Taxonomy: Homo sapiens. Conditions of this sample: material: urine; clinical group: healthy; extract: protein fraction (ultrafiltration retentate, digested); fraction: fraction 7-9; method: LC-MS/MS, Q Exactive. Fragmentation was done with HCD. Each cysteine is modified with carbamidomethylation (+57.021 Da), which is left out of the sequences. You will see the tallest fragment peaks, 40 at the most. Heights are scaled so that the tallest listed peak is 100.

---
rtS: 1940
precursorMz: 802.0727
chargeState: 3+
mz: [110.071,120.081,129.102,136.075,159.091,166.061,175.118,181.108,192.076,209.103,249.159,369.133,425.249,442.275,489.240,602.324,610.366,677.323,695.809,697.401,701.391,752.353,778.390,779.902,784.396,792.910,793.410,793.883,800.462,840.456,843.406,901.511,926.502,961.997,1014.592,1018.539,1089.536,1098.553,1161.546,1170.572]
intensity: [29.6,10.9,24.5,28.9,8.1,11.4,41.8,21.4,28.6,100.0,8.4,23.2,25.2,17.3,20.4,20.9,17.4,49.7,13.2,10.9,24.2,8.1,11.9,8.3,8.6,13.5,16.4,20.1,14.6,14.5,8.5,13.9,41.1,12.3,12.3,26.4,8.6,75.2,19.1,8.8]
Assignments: y1+ at 175.12; y4+ at 489.24; y5+ at 602.32; y6+ at 701.39; y7+ at 800.46; y8+ at 901.51; y9+ at 1014.59; y15++ at 840.46; y17++ at 962.00; y18++ at 1018.54; y19++ at 1098.55; y20+++ at 778.39; b2+ at 209.10; b3+ at 369.13; b12++ at 695.81; b13++ at 752.35; b15-H2O++ at 843.41; a2+ at 181.11; H immonium at 110.07
Possible sequences:
1. AHCLQDRPAPEDLTVVLGQER: 99%
Chemical formula: C101H166N32O34S
Precursor error: -0.1 ppm
Matched intensity: 56%
From protein: Coagulation factor XII (F12, P00748)
Observed mass: 2403.196 Da